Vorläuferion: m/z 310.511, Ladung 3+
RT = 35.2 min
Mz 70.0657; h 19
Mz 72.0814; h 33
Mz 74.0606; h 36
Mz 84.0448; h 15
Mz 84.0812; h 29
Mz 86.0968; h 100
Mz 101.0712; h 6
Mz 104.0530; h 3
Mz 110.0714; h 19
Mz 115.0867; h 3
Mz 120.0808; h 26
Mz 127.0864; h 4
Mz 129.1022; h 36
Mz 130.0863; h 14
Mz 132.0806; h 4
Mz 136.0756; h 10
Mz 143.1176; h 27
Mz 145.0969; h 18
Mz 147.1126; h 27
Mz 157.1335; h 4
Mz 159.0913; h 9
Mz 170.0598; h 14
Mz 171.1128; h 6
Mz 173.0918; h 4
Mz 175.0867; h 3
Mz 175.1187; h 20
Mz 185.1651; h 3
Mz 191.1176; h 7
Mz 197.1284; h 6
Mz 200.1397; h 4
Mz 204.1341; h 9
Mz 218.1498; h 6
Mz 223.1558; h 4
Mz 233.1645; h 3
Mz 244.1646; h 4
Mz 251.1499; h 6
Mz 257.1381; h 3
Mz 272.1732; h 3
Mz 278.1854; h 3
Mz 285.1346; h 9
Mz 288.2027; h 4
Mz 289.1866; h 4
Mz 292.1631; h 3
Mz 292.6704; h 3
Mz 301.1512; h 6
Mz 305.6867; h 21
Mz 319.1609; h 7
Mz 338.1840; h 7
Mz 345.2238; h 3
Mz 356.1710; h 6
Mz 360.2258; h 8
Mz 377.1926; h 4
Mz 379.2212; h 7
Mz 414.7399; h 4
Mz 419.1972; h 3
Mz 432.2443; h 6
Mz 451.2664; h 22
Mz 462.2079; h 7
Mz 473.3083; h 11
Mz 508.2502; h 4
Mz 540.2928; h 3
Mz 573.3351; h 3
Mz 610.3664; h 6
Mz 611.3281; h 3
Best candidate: TAFHLAAAK (prob. 99%)
Modifications: none; Chemical formula: C43H68N12O11; Bonds covered: 8 of 8; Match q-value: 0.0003; Protein: Ankycorbin (RAI14, Q9P0K7); Observed mass: 928.511 Da; Order taken from the database: none
Identified fragments:
y1^2+: 74.0606
immonium K-NH3: 84.0812
immonium L/I: 86.0968
immonium H: 110.0714
immonium F: 120.0808
y1-H2O: 129.1022
y1-NH3: 130.0863
y3^2+: 145.0969
y1: 147.1126
b2: 173.0918
y2-H2O: 200.1397
y2: 218.1498
HL-CO internal: 223.1558
HL internal: 251.1499
FH-CO internal: 257.1381
FH internal: 285.1346
y3: 289.1866
a3: 292.1631
y6^2+: 305.6867
AFH internal: 356.1710
y4: 360.2258
y7^2+: 379.2212
y8^2+: 414.7399
y5: 473.3083
y6: 610.3664

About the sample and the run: Sample origin: Homo sapiens. Adenoviral overexpression of Flag-cFeimin in HSkMC, 48 h differentiation, anti-DYKDDDK agarose pull-down, Coomassie SDS-PAGE, gel regions 50-75 kDa and 75-150 kDa excised for in-gel digestion and LC-MS/MS on Orbitrap Fusion. The digestion used trypsin. The instrument in this experiment was Orbitrap Fusion; ions were fragmented by HCD.